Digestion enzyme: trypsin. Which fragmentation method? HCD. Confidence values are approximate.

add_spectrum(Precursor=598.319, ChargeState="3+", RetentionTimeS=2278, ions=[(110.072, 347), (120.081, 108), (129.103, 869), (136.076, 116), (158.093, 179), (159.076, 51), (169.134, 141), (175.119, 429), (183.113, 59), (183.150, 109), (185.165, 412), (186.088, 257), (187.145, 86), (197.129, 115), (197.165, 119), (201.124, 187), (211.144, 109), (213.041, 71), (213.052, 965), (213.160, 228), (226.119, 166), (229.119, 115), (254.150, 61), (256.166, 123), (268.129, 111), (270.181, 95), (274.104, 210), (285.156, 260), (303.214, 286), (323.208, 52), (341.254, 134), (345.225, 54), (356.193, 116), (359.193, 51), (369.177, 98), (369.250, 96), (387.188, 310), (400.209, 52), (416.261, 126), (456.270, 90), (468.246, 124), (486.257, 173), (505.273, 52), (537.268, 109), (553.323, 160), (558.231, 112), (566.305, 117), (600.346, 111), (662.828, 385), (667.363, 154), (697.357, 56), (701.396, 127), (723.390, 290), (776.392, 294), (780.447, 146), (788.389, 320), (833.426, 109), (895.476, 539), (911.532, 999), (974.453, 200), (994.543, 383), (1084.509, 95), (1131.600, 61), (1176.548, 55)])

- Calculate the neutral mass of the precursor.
  Neutral mass: 1791.935 Da; formula: (m/z − 1.00728) × 3.

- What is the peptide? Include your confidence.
  KISADFHVDLNHAAVR [0.99]

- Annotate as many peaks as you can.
  175.119 [y1] | 345.225 [y3] | 416.261 [y4] | 553.323 [y5] | 667.363 [y6] | 780.447 [y7] | 895.476 [y8] | 994.543 [y9] | 1131.600 [y10] | 566.305 [y10++] | 697.357 [y12++] | 776.392 [y14++] | 400.209 [b7++] | 158.093 [y1-NH3] | 274.104 [SAD internal] | 387.188 [ISAD internal] | 110.072 [Imm-H] | 120.081 [Imm-F]

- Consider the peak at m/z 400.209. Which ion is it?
  m/z 400.209 is identified as b7++, representing the first 7 residues (KISADFH), charge 2+.

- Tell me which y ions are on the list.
  y1, y3, y4, y5, y6, y7, y8, y9, y10, y12 and y14.

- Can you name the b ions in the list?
  b7.

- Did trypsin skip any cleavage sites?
  1, namely after K1.